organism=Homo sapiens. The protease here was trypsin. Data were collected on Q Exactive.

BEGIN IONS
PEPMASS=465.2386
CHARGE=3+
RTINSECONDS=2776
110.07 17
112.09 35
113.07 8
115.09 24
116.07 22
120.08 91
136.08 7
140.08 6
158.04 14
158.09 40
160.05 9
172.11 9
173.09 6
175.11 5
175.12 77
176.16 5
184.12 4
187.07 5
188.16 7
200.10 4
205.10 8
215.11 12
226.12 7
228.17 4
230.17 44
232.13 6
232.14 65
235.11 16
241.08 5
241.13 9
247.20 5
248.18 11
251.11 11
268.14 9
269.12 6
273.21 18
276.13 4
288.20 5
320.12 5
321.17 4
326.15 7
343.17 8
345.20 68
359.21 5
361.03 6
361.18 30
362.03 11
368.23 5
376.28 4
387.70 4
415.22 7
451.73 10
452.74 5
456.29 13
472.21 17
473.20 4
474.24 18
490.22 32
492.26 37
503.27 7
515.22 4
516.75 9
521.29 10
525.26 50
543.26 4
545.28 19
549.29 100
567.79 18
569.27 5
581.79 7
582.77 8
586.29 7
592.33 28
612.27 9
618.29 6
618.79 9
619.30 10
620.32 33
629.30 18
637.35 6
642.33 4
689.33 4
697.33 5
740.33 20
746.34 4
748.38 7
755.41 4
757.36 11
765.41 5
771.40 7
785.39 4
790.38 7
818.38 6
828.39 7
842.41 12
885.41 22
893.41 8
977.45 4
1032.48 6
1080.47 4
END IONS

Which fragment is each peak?
549.29 -> b(3), 120.08 -> imm(F), 175.12 -> y(1), 345.20 -> b(1), 232.14 -> y(2), 525.26 -> y(9)^2, 230.17 -> cleaved tag, 158.09 -> y(1)-17, 492.26 -> b(2), 112.09 -> imm(R-17), 620.32 -> b(4), 490.22 -> y(4), 361.18 -> y(3), 592.33 -> a(4), 885.41 -> y(8)-17, 629.30 -> y(5)-17, 472.21 -> y(4)-18, 215.11 -> y(2)-17, 757.36 -> y(6)-17, 521.29 -> a(3), 451.73 -> y(8)^2, 172.11 -> internal-AQ-28, 516.75 -> y(9)-17^2, 205.10 -> internal-FG, 343.17 -> y(3)-18, 581.79 -> b(8)^2, 748.38 -> b(5), 828.39 -> y(7)-17, 1032.48 -> y(9)-17, 187.07 -> internal-EG, 452.74 -> b(6)^2, 387.70 -> y(6)^2, 200.10 -> internal-AQ, 276.13 -> internal-FGA, 473.20 -> y(4)-17

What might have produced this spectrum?
[TMT6plex]-DFGAQREEGR
Posterior probability: 0.99
Could also be: none

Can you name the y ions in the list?
y1, y2, y3, y4, y6, y8 and y9.

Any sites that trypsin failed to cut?
Number missed: 1, directly after R6.

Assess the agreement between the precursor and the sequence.
Expected m/z 465.2389; deviation -0.7 ppm.

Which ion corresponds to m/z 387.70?
That's y(6)^2 at m/z 387.70, in other words the last 6 residues (QREEGR), charge 2+.